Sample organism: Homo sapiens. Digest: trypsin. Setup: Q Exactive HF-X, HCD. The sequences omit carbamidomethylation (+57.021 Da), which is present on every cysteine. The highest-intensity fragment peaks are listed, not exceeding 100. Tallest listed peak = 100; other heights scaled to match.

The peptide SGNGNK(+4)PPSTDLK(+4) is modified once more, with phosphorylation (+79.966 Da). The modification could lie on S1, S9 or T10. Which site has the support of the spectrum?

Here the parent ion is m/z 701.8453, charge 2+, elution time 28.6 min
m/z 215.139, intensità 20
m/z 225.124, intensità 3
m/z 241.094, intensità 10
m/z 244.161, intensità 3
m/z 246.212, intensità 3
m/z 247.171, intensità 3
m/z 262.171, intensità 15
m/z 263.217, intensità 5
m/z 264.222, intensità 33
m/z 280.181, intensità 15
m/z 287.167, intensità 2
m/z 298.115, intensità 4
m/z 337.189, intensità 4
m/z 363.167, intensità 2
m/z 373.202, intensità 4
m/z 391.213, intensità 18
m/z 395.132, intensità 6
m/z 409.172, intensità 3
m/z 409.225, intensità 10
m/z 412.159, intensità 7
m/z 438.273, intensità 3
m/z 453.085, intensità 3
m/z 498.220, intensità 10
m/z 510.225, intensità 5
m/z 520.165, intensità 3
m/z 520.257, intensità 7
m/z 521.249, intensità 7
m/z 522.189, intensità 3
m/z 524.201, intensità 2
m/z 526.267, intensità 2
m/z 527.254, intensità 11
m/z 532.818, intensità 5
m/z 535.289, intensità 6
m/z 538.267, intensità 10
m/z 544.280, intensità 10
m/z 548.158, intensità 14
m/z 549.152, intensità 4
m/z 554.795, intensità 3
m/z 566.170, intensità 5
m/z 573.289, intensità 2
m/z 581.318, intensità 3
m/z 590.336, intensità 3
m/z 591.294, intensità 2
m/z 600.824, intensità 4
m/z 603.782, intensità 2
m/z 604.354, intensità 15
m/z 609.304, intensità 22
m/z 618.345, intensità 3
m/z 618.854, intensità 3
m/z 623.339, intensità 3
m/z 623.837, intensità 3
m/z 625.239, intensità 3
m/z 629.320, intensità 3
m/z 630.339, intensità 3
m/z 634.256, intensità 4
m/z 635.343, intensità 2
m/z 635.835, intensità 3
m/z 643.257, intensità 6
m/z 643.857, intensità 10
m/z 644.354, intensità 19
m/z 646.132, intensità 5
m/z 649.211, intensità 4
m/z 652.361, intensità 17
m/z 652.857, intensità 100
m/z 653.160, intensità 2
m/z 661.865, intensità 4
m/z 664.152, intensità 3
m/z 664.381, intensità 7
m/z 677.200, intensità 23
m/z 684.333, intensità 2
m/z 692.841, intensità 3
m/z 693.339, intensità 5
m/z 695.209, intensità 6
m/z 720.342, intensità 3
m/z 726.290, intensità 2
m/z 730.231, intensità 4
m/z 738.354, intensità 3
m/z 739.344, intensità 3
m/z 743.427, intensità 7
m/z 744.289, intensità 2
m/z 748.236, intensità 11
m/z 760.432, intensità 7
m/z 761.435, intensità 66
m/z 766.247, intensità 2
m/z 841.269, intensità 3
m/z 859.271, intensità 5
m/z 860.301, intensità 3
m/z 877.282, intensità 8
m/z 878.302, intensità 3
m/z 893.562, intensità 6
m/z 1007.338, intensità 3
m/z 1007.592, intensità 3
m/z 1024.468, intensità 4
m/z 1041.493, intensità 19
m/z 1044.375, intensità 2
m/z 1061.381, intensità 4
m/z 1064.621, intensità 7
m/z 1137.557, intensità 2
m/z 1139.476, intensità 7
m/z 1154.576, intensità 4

It is S1, and not S9, that fits y6 at 664.381, y7 at 761.435 and y10 at 1064.621. A fit to y6 at 664.381, y7 at 761.435 and y10 at 1064.621 is obtained with S1 and not with T10. Modification site S1, peptide S(ph)GNGNK(+4)PPSTDLK(+4).

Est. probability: 0.99
Ions assigned: b3-H3PO4 = 241.094; y2-H2O = 246.212; int NK(+4) = 247.171; y2 = 264.222; b4-H3PO4 = 298.115; b5-H3PO4 = 412.159; y8-H2O++ = 438.273; int PPSTD = 498.220; b11-H3PO4++ = 521.249; y10++ = 532.818; b6-H3PO4 = 544.280; y11-NH3++ = 581.318; y12++ = 618.345; b6-NH3 = 625.239; prec-H3PO4++ = 652.857; y6 = 664.381; prec-H2O++ = 692.841; prec-NH3++ = 693.339; y7-H2O = 743.427; y7 = 761.435; y8 = 893.562; y9 = 1007.592; b11-H3PO4 = 1041.493; y10 = 1064.621; b11 = 1139.476; b12-H3PO4 = 1154.576